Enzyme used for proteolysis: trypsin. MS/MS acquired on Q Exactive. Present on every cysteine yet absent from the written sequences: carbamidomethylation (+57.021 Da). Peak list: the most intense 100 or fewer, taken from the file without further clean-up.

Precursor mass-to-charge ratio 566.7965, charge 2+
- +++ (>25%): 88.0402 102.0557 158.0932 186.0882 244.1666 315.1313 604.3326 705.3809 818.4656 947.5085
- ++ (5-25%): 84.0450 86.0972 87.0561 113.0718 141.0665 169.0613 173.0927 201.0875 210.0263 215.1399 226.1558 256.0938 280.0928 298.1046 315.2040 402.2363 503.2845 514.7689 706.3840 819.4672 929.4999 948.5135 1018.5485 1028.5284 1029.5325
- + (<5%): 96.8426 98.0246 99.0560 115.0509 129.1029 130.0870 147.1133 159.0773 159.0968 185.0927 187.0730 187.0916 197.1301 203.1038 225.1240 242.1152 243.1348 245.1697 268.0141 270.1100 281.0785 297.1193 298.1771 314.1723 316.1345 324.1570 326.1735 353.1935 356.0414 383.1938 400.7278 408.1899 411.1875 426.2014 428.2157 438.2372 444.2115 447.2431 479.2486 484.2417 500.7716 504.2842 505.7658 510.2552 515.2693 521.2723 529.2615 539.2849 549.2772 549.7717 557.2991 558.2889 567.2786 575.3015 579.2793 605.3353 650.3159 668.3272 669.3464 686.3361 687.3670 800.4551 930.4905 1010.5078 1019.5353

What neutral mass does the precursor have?
The value is 1131.578 Da, the product of (m/z − 1.00728) and 2.

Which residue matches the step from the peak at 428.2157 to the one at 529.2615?
The interval measures 101.0458 and matches threonine (T), residue mass 101.0477.

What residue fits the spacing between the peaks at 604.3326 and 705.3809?
A residue mass of 101.0477, that of threonine (T), matches the observed gap of 101.0483.

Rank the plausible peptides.
NAELTTTSAPK (secure, 99%)

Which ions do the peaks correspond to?
147.1133 y1, 244.1666 y2, 315.2040 y3, 402.2363 y4, 503.2845 y5, 604.3326 y6, 705.3809 y7, 353.1935 y7^2+, 818.4656 y8, 947.5085 y9, 1018.5485 y10, 186.0882 b2, 315.1313 b3, 428.2157 b4, 529.2615 b5, 129.1029 y1-18, 130.0870 y1-17, 226.1558 y2-18, 298.1771 y3-17, 687.3670 y7-18, 800.4551 y8-18, 400.7278 y8-18^2+, 929.4999 y9-18, 930.4905 y9-17, 500.7716 y10-18^2+, 169.0613 b2-17, 297.1193 b3-18, 298.1046 b3-17, 411.1875 b4-17, 87.0561 a1, 158.0932 a2, 558.2889 parent-17^2+, 141.0665 SA-18 internal, 159.0773 SA internal, 173.0927 AE-28 internal, 185.0927 TT-18 internal, 197.1301 LT-18 internal, 201.0875 AE internal, 203.1038 TT internal, 215.1399 LT internal, 225.1240 EL-18 internal, 243.1348 EL internal, 314.1723 AEL internal, 84.0450 imm(E-18), 86.0972 imm(L/I), 102.0557 imm(E), 159.0968 a2 isotope, 187.0916 b2 isotope, 245.1697 y2 isotope, 316.1345 b3 isotope, 504.2842 y5 isotope, 605.3353 y6 isotope, 706.3840 y7 isotope, 819.4672 y8 isotope, 948.5135 y9 isotope

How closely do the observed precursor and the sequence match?
Since the calculated m/z is 566.7959, the error works out to +1.1 ppm.

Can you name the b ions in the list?
b2, b3, b4 and b5.